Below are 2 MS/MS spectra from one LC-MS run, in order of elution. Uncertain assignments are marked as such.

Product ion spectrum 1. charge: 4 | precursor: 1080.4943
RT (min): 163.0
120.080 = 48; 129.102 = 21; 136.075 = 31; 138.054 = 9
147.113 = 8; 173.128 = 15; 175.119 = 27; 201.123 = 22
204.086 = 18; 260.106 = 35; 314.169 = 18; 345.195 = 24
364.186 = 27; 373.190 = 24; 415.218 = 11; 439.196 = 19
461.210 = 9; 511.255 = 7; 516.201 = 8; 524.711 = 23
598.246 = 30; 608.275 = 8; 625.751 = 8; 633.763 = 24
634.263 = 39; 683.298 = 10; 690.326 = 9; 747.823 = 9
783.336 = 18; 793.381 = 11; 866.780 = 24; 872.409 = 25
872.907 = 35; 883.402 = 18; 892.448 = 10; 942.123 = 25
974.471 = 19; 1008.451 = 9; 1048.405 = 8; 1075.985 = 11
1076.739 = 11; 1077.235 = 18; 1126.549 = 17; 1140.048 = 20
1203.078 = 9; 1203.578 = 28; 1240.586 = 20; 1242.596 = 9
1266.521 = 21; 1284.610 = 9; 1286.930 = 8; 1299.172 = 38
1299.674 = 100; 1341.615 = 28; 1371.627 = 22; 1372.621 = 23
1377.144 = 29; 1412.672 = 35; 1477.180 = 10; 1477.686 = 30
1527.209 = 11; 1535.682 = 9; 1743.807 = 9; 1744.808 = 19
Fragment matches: 175.119 (y1 +R); 1008.451 (y8); 974.471 (y16(2+)); 1203.078 (y20(2+)); 1284.610 (y21(2+) +Y); 1341.615 (y22(2+) +N); 1377.144 (y23(2+) +A); 1412.672 (y24(2+) +A); 942.123 (y24(3+)); 1477.180 (y25(2+) +E); 260.106 (b2 +QM); 1048.405 (b8); 524.711 (b8(2+)); 598.246 (b9(2+) +F); 1266.521 (b10 +A); 633.763 (b10(2+)); 683.298 (b11(2+) +V); 747.823 (b12(2+) +E); 783.336 (b13(2+) +A); 373.190 (y6-H2O(2+)); 439.196 (y7-NH3(2+)); 516.201 (b8-NH3(2+)); 1075.985 (prec-NH3(4+)); 120.080 (imm(F)); 136.075 (imm(Y)); 634.263 (b10(2+) M+1); 1203.578 (y20(2+) M+1); 1477.686 (y25(2+) M+1)
ID: QMREMEENFAVEAANYQDTIGRLQDEIQNMKEEMAR as its M+1 isotope
Certainty: moderate
Other contenders: QMREMEENFAVEAAN[Deamidated]YQDTIGRLQDEIQNMKEEMAR (very low)
Organism: Homo sapiens

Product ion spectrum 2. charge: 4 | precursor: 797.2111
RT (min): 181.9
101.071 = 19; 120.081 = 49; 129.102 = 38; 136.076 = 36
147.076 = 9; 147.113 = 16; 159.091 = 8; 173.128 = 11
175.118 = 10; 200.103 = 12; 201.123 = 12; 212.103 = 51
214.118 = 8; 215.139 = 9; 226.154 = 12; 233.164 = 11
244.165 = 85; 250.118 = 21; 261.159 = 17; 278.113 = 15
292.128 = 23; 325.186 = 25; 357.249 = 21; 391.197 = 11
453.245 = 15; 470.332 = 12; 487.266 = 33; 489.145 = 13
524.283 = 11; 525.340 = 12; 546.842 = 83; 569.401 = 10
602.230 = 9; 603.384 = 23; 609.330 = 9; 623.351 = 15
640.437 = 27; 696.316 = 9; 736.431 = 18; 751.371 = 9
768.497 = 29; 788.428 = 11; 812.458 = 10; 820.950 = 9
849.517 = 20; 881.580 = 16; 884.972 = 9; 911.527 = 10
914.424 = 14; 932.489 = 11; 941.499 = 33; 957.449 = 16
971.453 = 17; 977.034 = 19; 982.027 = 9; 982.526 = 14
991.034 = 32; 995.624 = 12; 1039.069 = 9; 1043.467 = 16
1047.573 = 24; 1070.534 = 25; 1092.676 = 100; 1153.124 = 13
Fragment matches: 147.113 (y1 +K); 244.165 (y2 +P); 357.249 (y3 +L); 470.332 (y4 +L); 569.401 (y5 +V); 640.437 (y6 +A); 768.497 (y7 +Q); 881.580 (y8 +I); 995.624 (y9 +N); 1092.676 (y10 +P); 546.842 (y10(2+)); 603.384 (y11(2+) +L); 489.145 (b4); 602.230 (b5 +L); 957.449 (b8 +NKL); 1070.534 (b9 +L); 941.499 (b18(2+)); 991.034 (b19(2+) +V); 1047.573 (b20(2+) +L); 1153.124 (b22(2+) +PN); 129.102 (y1-H2O); 226.154 (y2-H2O); 932.489 (b18-H2O(2+)); 982.027 (b19-H2O(2+)); 982.526 (b19-NH3(2+)); 1039.069 (b20-NH3(2+)); 173.128 (VT-CO internal); 200.103 (AQ internal); 201.123 (VT internal); 212.103 (PN internal); 214.118 (GGV internal); 215.139 (TI internal); 325.186 (LPN internal); 453.245 (PNIQ internal); 524.283 (PNIQA internal); 623.351 (PNIQAV internal); 101.071 (imm(Q))
ID: N[Deamidated]DEELNKLLGKVTIAQGGVLPNIQAVLLPK
Certainty: very high
Mods: deamidation on N1
Bond coverage: 16 of 29
Residues whose order the peaks leave open: N1-E4, N6-L8, G10-G18

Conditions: Sample species: Homo sapiens. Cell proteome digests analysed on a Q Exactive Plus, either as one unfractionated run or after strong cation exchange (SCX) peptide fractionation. Proteins were proteolysed with trypsin. Which fragmentation method? HCD.